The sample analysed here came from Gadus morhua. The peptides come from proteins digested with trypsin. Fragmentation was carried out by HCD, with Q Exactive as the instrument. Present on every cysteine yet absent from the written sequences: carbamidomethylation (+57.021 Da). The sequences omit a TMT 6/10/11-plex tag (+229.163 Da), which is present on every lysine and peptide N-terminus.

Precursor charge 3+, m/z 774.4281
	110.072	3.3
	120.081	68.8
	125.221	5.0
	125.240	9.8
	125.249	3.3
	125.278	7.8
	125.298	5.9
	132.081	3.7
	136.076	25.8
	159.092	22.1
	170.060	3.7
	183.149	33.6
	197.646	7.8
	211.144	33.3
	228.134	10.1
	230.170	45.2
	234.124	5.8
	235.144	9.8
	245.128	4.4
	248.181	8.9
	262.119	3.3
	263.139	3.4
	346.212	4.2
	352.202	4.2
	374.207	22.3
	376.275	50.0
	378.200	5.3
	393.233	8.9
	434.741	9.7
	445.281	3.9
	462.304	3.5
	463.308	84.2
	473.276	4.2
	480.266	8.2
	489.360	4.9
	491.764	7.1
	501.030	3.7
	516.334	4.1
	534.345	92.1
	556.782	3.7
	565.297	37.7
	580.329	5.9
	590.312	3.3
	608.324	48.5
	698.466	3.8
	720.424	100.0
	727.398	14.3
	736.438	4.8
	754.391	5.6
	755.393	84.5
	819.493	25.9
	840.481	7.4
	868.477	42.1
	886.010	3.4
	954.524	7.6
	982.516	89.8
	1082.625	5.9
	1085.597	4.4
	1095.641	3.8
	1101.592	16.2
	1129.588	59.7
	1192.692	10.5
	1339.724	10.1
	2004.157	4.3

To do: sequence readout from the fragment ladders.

The uncharged mass of the precursor at m/z 774.4281 (3+) is 2320.262 Da.

Start at 19.018 (water plus a proton) and follow the y series from the C-terminus:
y1 376.275: +357.257 = K(+229.16)
y2 463.308: +87.033 = S
y3 534.345: +71.037 = A
y4 720.424: +186.079 = W
y5 819.493: +99.069 = V
y7 1095.641: +276.148 = a gap that may be L/I + Y (this step gives no order)
y8 1192.692: +97.051 = P
Difference between MH+ and the last y ion: 1128.58 = a stretch that the mass alone does not identify

b series, read from the N-terminus, beginning at a proton (1.007):
b1 393.233: +392.226 = Y with the terminal +229.16
b2 480.266: +87.033 = S
b3 608.324: +128.058 = Q
b4 755.393: +147.069 = F
b5 868.477: +113.084 = L/I
b6 982.516: +114.039 = N
b7 1129.588: +147.072 = F
b9 1339.724: +210.136 = a gap that may be L/I + P (this step gives no order)

From b 1339.724, y 1095.641 and the neutral mass: 113.09 = L/I
From b 1339.724, y 819.493 and the neutral mass: 163.06 = Y

Peptide matched to the spectrum: YSQFINFPIYVWASK, computed mass 2320.266 Da. The ladders do not distinguish L from I.

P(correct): 0.99
Peak labels:
120.081: immonium F
136.076: immonium Y
159.092: immonium W
183.149: internal-PI-CO
211.144: internal-PI
228.134: internal-IN
230.170: intact tag
234.124: internal-NF-CO
235.144: internal-YV-CO
245.128: internal-FP
262.119: internal-NF
263.139: internal-YV
352.202: y4-NH3++
374.207: internal-PIY
376.275: y1+
393.233: b1+
463.308: y2+
473.276: internal-PIYV
480.266: b2+
516.334: y3-H2O+
534.345: y3+
580.329: a3+
590.312: b3-H2O+
608.324: b3+
720.424: y4+
727.398: a4+
755.393: b4+
819.493: y5+
840.481: a5+
868.477: b5+
954.524: a6+
982.516: b6+
1095.641: y7+
1101.592: a7+
1129.588: b7+
1192.692: y8+
1339.724: b9+